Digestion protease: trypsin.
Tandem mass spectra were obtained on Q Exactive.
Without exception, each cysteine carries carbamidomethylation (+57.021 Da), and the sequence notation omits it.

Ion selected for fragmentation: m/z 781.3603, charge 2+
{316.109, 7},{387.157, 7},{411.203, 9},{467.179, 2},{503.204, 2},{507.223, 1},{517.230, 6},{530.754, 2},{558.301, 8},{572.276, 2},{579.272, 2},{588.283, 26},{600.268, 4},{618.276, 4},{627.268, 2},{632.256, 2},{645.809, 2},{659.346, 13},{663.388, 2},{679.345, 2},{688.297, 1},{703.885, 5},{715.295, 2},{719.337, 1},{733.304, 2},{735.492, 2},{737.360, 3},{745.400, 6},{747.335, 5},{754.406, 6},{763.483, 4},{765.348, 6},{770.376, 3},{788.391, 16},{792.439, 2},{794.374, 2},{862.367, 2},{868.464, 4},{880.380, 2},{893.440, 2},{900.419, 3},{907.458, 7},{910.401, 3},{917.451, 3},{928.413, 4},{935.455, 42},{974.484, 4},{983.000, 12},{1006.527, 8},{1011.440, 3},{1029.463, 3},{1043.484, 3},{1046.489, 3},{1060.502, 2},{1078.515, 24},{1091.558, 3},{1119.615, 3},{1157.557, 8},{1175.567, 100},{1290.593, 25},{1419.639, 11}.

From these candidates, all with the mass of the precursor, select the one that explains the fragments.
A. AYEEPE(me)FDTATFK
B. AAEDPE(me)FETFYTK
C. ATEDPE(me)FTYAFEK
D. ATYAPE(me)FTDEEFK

AAEDPE(me)FETFYTK, choice B.

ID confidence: 90%
Fragment annotation: y4 = 558.301; y5 = 659.346; y6 = 788.391; y7 = 935.455; y8 = 1078.515; y9 = 1175.567; y9^2 = 588.283; y10 = 1290.593; y10^2 = 645.809; y11 = 1419.639; b4 = 387.157; b6 = 627.268; y6-18 = 770.376; y7-18 = 917.451; y8-18 = 1060.502; y8-18^2 = 530.754; y9-18 = 1157.557; y9-18^2 = 579.272; int. PE(me)FE = 517.230; int. PE(me)FETF = 765.348